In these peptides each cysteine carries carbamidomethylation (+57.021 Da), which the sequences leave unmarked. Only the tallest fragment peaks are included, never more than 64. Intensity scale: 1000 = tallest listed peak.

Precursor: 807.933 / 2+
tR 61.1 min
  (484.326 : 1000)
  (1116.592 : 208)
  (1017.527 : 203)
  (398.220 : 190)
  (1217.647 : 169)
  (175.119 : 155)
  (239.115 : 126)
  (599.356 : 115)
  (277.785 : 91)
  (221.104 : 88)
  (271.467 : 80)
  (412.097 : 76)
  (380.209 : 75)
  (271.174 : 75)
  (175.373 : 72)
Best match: IFHTVTTTDDPVIR
Confidence: 90%
Elemental formula: C72H115N19O23
Monoisotopic mass: 1613.8413 Da
Taxon: Homo sapiens
Precursor neutral mass: 1613.851 Da
Order not shown by the fragments: I1-H3, T6-D9, P11-I13
Annotated peaks:
484.326  y4
1116.592  y10
1017.527  y9
398.220  b3
1217.647  y11
175.119  y1
239.115  internal HT
599.356  y5
221.104  internal HT-18
380.209  b3-18
271.174  y2-17

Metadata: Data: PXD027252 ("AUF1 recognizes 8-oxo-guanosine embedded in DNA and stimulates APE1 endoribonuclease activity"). This sample is of Homo sapiens origin. Conditions of this sample: treatment: bait: dsDNA with 8-oxo-riboG. Cleaved with trypsin. Fragmentation: HCD; instrument: Q Exactive.